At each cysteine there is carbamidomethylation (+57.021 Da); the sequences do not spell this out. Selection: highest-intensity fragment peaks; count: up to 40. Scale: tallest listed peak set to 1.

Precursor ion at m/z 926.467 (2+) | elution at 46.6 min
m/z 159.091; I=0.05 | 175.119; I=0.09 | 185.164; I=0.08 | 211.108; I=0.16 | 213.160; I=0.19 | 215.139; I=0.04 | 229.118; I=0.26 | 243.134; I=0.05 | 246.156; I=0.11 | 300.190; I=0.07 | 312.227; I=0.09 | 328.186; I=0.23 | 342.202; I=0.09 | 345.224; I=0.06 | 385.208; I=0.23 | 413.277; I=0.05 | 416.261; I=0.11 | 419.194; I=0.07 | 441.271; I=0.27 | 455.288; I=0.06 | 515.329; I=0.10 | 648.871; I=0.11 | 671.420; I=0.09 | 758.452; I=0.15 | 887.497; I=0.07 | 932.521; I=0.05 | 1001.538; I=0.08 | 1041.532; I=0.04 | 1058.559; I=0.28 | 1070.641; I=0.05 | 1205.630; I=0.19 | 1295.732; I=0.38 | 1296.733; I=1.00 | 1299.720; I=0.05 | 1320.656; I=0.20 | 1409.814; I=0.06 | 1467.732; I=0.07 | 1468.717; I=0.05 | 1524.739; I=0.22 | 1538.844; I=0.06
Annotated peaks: 175.119 -> y1, 246.156 -> y2, 345.224 -> y3, 416.261 -> y4, 515.329 -> y5, 671.420 -> y7, 758.452 -> y8, 887.497 -> y9, 1001.538 -> y10, 1058.559 -> y11, 1205.630 -> y12, 1320.656 -> y13, 1467.732 -> y14, 1524.739 -> y15, 229.118 -> b2, 328.186 -> b3, 385.208 -> b4, 1041.532 -> y11-NH3, 211.108 -> b2-H2O, 300.190 -> a3, 419.194 -> int(VGFD)
Putative peptide: (ac)-SVVGFDFGNESGVVAVAR
Confidence: 0.99
PTMs: acetylation on the N-terminus
Molecular formula: C82H126N22O27
Theoretical neutral mass: 1850.9163 Da
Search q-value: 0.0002
Stretches of unproven order: S1-V2, G12-V13

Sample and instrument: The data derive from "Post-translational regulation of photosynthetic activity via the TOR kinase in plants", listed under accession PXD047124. This one is from Nicotiana benthamiana. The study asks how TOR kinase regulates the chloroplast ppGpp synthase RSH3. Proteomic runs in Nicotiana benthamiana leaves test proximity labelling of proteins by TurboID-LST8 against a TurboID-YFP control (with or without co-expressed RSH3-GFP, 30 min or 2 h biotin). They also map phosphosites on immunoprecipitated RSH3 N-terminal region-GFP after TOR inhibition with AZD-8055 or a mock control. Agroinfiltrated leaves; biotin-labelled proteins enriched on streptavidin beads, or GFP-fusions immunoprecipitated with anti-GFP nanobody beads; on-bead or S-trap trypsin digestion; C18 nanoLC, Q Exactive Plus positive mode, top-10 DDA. Recorded for this sample: material: leaf; treatment: biotin labelling; time: 2 h; extract: streptavidin enrichment of biotinylated proteins. Digestion protease: trypsin. Fragmentation by HCD.